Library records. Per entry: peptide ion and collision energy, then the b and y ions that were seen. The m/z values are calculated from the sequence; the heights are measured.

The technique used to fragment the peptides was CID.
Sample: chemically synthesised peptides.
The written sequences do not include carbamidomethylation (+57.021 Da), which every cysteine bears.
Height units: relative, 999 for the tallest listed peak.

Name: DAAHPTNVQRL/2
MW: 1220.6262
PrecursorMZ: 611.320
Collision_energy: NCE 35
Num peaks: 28
187.071 11 b2
258.108 9 b3
288.203 26 y2
297.138 1 b6++
315.190 1 y5++
354.159 1 b7++
365.714 1 y6++
395.167 627 b4
403.693 3 b8++
414.240 81 y7++
416.262 56 y3
467.723 2 b9++
482.770 489 y8++
492.220 20 b5
515.330 43 y4
518.288 84 y9++
545.773 134 b10++
553.807 449 y10++
629.373 63 y5
707.311 21 b7
730.421 123 y6
806.379 48 b8
827.473 999 y7
934.438 33 b9
964.532 62 y8
1035.569 9 y9
1090.539 1 b10
1106.607 1 y10

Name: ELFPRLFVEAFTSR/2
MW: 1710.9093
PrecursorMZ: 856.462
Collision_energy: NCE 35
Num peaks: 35
243.134 7 b2
262.151 6 y2
363.199 14 y3
390.202 12 b3
405.211 2 y7++
452.258 2 b7++
478.745 12 y8++
487.255 6 b4
510.267 27 y4
535.287 2 y9++
566.313 7 b9++
581.304 351 y5
601.832 8 b10++
613.338 12 y10++
643.356 46 b5
661.864 143 y11++
675.366 5 b11++
710.347 84 y6
725.890 27 b12++
735.399 98 y12++
756.440 29 b6
791.941 999 y13++
809.415 91 y7
903.509 22 b7
956.484 152 y8
1002.577 90 b8
1069.568 210 y9
1131.620 380 b9
1202.657 98 b10
1225.669 5 y10
1322.722 24 y11
1349.725 91 b11
1450.773 37 b12
1469.790 19 y12
1537.805 63 b13

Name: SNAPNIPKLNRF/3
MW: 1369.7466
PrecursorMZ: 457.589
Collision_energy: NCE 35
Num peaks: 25
166.086 7 y1
202.082 245 b2
273.119 112 b3
275.161 6 y4++
322.187 2 y2
339.208 19 y5++
370.172 3 b4
387.735 266 y6++
411.727 1 b8++
436.230 18 y3
444.277 34 y7++
468.269 4 b9++
484.215 2 b5
501.298 137 y8++
549.314 11 y4
549.825 819 y9++
585.343 999 y10++
597.299 5 b6
603.341 11 b11++
642.365 67 y11++
677.409 7 y5
694.352 1 b7
774.462 8 y6
887.546 1 y7
1001.589 1 y8

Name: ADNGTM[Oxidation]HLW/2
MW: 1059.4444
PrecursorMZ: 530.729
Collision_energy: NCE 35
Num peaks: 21
187.071 188 b2
205.097 512 y1
301.114 62 b3
318.181 119 y2
352.165 23 y5++
358.136 68 b4
372.142 28 b7++
380.676 32 y6++
428.685 656 b8++
437.697 999 y7++
455.240 211 y3
459.183 57 b5
495.211 264 y8++
602.276 256 y4
606.219 44 b6
703.323 207 y5
743.278 128 b7
760.345 374 y6
856.362 661 b8
874.388 424 y7
989.415 14 y8

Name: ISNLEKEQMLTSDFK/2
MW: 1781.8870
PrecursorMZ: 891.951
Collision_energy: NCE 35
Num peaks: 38
294.181 478 y2
315.166 132 b3
409.208 154 y3
421.210 8 y7++
428.250 88 b4
471.748 28 b8++
485.239 39 y8++
496.240 298 y4
537.268 60 b9++
557.293 195 b5
597.288 667 y5
613.808 95 y10++
644.334 121 b11++
678.329 71 y11++
685.388 103 b6
687.850 13 b12++
710.372 525 y6
734.871 213 y12++
745.364 187 b13++
791.893 766 y13++
814.430 301 b7
818.898 103 b14++
835.409 950 y14++
841.412 568 y7
942.489 232 b8
969.471 493 y8
1073.530 320 b9
1098.514 999 y9
1186.614 421 b10
1226.609 897 y10
1287.661 249 b11
1355.651 556 y11
1374.693 130 b12
1468.735 79 y12
1489.720 926 b13
1582.778 17 y13
1636.789 72 b14
1669.810 10 y14

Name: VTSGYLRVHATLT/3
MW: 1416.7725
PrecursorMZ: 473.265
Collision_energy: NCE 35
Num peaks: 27
201.123 154 b2
233.150 14 y2
288.155 4 b3
334.197 13 y3
345.177 4 b4
389.216 6 b7++
399.235 7 y7++
405.234 15 y4
438.751 10 b8++
455.777 239 y8++
507.280 18 b9++
508.240 3 b5
537.309 9 y9++
542.293 7 y5
542.799 31 b10++
565.819 73 y10++
593.322 62 b11++
609.336 999 y11++
621.324 3 b6
641.362 187 y6
649.864 458 b12++
659.859 561 y12++
777.425 2 b7
797.463 1 y7
876.494 1 b8
910.547 2 y8
1013.553 1 b9

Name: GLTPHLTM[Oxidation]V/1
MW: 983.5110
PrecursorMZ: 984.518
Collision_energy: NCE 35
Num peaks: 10
366.169 10 y3
479.253 25 y4
506.272 71 b5
616.312 113 y5
619.356 272 b6
713.365 999 y6
720.404 224 b7
814.413 128 y7
867.439 223 b8
927.497 5 y8

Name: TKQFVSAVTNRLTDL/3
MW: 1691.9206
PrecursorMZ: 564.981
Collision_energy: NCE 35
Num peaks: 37
230.150 19 b2
247.129 161 y2
309.184 3 y5++
346.192 4 b6++
348.177 102 y3
358.208 9 b3
366.206 6 y6++
381.711 23 b7++
416.730 99 y7++
431.245 105 b8++
461.261 79 y4
466.264 41 y8++
481.769 92 b9++
505.277 18 b4
538.790 46 b10++
545.299 61 y10++
594.833 2 y11++
604.345 37 b5
616.841 268 b11++
617.362 268 y5
668.367 11 y12++
673.383 413 b12++
691.377 7 b6
723.907 564 b13++
731.405 73 y6
732.396 56 y13++
762.414 41 b7
781.420 999 b14++
796.444 2 y14++
832.452 132 y7
861.483 32 b8
931.521 29 y8
962.531 4 b9
1002.558 2 y9
1089.590 6 y10
1232.675 1 b11
1335.727 1 y12

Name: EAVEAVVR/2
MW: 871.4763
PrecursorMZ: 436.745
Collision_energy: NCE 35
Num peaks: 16
175.119 323 y1
201.087 74 b2
222.650 1 y4++
274.187 999 y2
287.171 35 y5++
300.155 114 b3
336.706 279 y6++
372.224 11 y7++
373.256 569 y3
444.293 657 y4
500.235 19 b5
573.336 616 y5
599.304 17 b6
672.404 117 y6
698.372 18 b7
743.441 8 y7

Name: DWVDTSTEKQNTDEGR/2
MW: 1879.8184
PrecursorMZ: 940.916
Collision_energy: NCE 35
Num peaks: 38
302.114 87 b2
361.183 268 y3
401.182 49 b3
474.231 15 y8++
476.210 56 y4
516.209 35 b4
538.752 11 y9++
577.258 72 y5
589.276 31 y10++
617.257 55 b5
632.792 59 y11++
683.316 588 y12++
691.301 229 y6
703.315 8 b12++
704.289 21 b6
740.829 260 y13++
760.829 12 b13++
790.363 261 y14++
805.336 17 b7
819.359 337 y7
825.350 7 b14++
853.861 8 b15++
883.403 999 y15++
934.379 5 b8
947.454 352 y8
1062.474 13 b9
1076.497 205 y9
1177.544 268 y10
1190.532 101 b10
1264.576 313 y11
1304.575 35 b11
1365.624 186 y12
1405.623 55 b12
1480.651 228 y13
1520.650 291 b13
1579.719 39 y14
1649.693 64 b14
1706.714 13 b15

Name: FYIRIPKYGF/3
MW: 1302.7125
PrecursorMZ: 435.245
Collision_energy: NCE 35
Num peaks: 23
166.086 15 y1
223.108 3 y2
290.666 45 b4++
306.163 39 y5++
311.139 122 b2
347.208 44 b5++
362.705 1 y6++
386.171 21 y3
395.734 6 b6++
424.223 10 b3
440.756 16 y7++
459.782 2 b7++
497.298 999 y8++
514.266 7 y4
541.313 6 b8++
569.824 29 b9++
578.829 338 y9++
611.319 98 y5
693.408 16 b5
724.403 6 y6
790.461 1 b6
880.504 1 y7
918.556 1 b7

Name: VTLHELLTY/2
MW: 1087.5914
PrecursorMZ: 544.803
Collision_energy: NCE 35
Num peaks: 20
182.081 335 y1
201.123 13 b2
226.137 2 b4++
283.129 727 y2
314.207 2 b3
347.200 2 b6++
396.213 107 y3
403.742 14 b7++
451.266 30 b4
454.266 221 b8++
495.269 15 y8++
509.297 35 y4
580.309 22 b5
638.340 12 y5
693.393 197 b6
775.398 8 y6
806.477 999 b7
888.483 40 y7
907.525 733 b8
989.530 7 y8

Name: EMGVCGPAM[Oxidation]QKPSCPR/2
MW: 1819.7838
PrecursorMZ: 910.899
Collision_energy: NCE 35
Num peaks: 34
261.090 7 b2
272.172 24 y2
318.112 21 b3
417.180 31 b4
432.202 8 y3
519.234 36 y4
545.760 28 y9++
577.211 28 b5
594.287 17 y10++
616.287 999 y5
622.797 68 y11++
634.232 57 b6
651.786 23 b12++
695.302 12 b13++
702.813 280 y12++
731.285 44 b7
744.382 168 y6
752.347 82 y13++
775.317 7 b14++
780.858 268 y14++
802.322 83 b8
846.378 614 y15++
872.441 197 y7
949.358 40 b9
1019.476 57 y8
1077.416 35 b10
1187.566 184 y10
1205.511 148 b11
1244.587 227 y11
1404.618 142 y12
1503.687 4 y13
1549.627 27 b14
1646.679 18 b15
1691.748 4 y15